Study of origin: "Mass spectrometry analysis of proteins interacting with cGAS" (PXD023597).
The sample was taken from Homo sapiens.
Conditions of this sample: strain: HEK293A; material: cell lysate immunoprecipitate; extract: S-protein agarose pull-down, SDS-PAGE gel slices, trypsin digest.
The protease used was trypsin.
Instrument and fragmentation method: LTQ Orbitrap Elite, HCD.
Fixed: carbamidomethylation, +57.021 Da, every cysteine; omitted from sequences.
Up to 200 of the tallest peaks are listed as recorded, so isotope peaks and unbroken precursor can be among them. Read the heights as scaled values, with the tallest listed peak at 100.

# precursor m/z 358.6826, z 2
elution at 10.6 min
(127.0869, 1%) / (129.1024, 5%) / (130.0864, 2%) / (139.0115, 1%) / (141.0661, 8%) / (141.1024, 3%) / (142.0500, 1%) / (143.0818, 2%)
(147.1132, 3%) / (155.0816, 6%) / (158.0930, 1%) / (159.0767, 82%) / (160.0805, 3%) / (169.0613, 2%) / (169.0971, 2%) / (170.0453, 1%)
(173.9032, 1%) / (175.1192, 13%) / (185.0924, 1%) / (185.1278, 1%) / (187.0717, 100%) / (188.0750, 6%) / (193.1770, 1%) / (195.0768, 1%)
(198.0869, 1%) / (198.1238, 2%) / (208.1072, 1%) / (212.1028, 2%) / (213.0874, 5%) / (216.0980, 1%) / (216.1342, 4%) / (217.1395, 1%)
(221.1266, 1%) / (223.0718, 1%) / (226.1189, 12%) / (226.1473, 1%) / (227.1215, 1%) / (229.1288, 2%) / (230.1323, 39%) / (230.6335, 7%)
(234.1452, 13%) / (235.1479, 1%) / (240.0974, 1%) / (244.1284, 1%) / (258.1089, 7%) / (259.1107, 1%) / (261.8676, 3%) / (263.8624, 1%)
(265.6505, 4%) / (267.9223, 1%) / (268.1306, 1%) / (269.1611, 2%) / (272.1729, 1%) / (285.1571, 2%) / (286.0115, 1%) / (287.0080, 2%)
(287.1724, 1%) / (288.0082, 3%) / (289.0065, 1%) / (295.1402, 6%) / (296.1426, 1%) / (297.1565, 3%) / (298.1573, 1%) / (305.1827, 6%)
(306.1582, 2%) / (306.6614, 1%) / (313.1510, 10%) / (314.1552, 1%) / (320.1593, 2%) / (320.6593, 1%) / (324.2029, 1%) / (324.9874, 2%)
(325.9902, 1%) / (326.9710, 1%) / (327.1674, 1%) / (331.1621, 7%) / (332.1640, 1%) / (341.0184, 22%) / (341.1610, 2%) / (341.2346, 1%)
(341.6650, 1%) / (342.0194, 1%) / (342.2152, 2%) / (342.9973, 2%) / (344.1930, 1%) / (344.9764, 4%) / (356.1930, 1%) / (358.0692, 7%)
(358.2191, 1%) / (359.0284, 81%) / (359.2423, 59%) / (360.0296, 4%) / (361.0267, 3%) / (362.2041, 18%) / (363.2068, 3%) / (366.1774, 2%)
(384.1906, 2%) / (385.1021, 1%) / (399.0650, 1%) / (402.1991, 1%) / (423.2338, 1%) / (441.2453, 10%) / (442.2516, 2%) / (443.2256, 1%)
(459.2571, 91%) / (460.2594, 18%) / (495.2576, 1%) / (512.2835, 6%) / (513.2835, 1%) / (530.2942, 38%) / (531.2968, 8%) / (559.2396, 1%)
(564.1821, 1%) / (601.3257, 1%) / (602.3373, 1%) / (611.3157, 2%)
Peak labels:
| m/z | ion |
|---|---|
| 127.0869 | int PG-CO |
| 129.1024 | y1-H2O |
| 130.0864 | y1-NH3 |
| 141.1024 | int AP-CO |
| 143.0818 | int AA |
| 147.1132 | y1 |
| 155.0816 | int PG |
| 159.0767 | a2 |
| 160.0805 | a2 13C |
| 169.0613 | b2-H2O |
| 169.0971 | int AP |
| 187.0717 | b2 |
| 188.0750 | b2 13C |
| 198.0869 | int GAS-H2O |
| 216.0980 | int GAS |
| 216.1342 | y2-H2O |
| 217.1395 | y2-H2O 13C |
| 221.1266 | y5-H2O^2 |
| 226.1189 | int APG |
| 227.1215 | int APG 13C |
| 230.1323 | y5^2 |
| 230.6335 | y5^2 13C |
| 234.1452 | y2 |
| 235.1479 | y2 13C |
| 240.0974 | b3-H2O |
| 258.1089 | b3 |
| 259.1107 | b3 13C |
| 265.6505 | y6^2 |
| 287.1724 | y3-H2O |
| 297.1565 | int AAPG |
| 298.1573 | int AAPG 13C |
| 305.1827 | y3 |
| 313.1510 | int PGAS |
| 314.1552 | int PGAS 13C |
| 344.1930 | y4-H2O |
| 362.2041 | y4 |
| 363.2068 | y4 13C |
| 441.2453 | y5-H2O |
| 442.2516 | y5-H2O 13C |
| 459.2571 | y5 |
| 460.2594 | y5 13C |
| 512.2835 | y6-H2O |
| 513.2835 | y6-H2O 13C |
| 530.2942 | y6 |
| 531.2968 | y6 13C |
| 601.3257 | y7 |
Leading candidate: DAAPGASK
Conf.: 99%
Chemical formula: C29H49N9O12 | Matched intensity: 65% | Protein: Cyclic GMP-AMP synthase (CGAS, Q8N884) | Taxon: Homo sapiens | Residues the ladder does not order: none